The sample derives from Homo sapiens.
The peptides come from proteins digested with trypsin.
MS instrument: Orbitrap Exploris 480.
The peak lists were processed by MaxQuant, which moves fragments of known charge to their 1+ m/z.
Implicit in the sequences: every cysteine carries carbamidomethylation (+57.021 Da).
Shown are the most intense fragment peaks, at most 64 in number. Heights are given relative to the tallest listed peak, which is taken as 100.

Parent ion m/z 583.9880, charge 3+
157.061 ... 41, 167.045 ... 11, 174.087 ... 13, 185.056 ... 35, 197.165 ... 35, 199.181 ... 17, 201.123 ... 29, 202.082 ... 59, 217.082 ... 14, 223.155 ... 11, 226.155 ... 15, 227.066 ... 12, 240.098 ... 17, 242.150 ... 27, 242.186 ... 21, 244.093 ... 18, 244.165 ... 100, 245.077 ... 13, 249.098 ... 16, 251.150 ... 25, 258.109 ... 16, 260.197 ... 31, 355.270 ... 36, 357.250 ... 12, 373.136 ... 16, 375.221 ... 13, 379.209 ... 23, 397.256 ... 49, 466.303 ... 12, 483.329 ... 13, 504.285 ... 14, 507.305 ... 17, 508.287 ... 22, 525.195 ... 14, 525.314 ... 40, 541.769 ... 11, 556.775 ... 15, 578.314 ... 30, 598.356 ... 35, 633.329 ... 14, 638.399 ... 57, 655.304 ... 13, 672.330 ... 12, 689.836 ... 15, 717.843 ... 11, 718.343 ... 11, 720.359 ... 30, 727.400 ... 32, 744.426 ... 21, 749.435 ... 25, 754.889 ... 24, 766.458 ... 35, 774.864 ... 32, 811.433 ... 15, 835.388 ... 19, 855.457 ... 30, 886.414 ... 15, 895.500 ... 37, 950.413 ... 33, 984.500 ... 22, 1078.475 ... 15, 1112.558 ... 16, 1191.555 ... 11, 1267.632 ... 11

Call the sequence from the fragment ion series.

Precursor m/z = 583.9880, charge = 3+, neutral mass = 1748.942 Da.

We read the y series from the C-terminus, starting from water plus a proton (19.018):
y2 260.197: +241.179 = a gap that may be K + L/I (this step gives no order)
y3 397.256: +137.059 = H
y4 525.314: +128.058 = Q
y5 638.399: +113.085 = L/I
y6 766.458: +128.059 = Q
y7 895.500: +129.042 = E
y? 1267.632: +372.132 = unidentified residues
Delta mass, final y ion to intact peptide (MH+): 482.32 = unidentified residues

From a start of one proton (1.007), the b ions read from the N-terminal end:
b2 242.186: +241.179 = a gap that may be K + L/I (this step gives no order)
b3 355.270: +113.084 = L/I
b4 483.329: +128.059 = Q
b5 598.356: +115.027 = D
b6 727.400: +129.044 = maybe E
b7 855.457: +128.057 = Q
b8 984.500: +129.043 = E
b9 1112.558: +128.058 = Q

Putting the steps together: [241.179 Da]LQD[129.044 Da]QEQLQH[241.179 Da]. This is not a full sequence. L is written for L/I.

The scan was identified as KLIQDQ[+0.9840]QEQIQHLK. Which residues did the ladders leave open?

The gap of 241.179 is KL, calculated 241.179.
The gap of 129.044 is Q[+0.9840], calculated 129.043.
The gap of 241.179 is LK, calculated 241.179.
The peptide's calculated mass is 1748.942 Da.

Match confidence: probable, 90%
Other contenders: KLIQDQQ[+0.9840]EQIQHLK, outside chance, 5%
Identified fragments (best match): 217.082 int DQ[+0.9840]-CO | 223.155 int HL-CO | 242.150 int IQ | 242.186 b2 | 244.093 int QD | 245.077 int DQ[+0.9840] | 251.150 int HL | 258.109 int Q[+0.9840]Q | 260.197 y2 | 355.270 b3 | 373.136 int QDQ[+0.9840] | 375.221 y6-NH3²⁺ | 379.209 int IQH | 397.256 y3 | 466.303 b4-NH3 | 483.329 b4 | 507.305 y4-H2O | 508.287 y4-NH3 | 525.314 y4 | 578.314 precursor-NH3³⁺ | 598.356 b5 | 638.399 y5 | 689.836 y11-NH3²⁺ | 727.400 b6 | 749.435 y6-NH3 | 754.889 y12²⁺ | 766.458 y6 | 811.433 y13²⁺ | 855.457 b7 | 895.500 y7 | 984.500 b8 | 1112.558 b9 | 1267.632 y10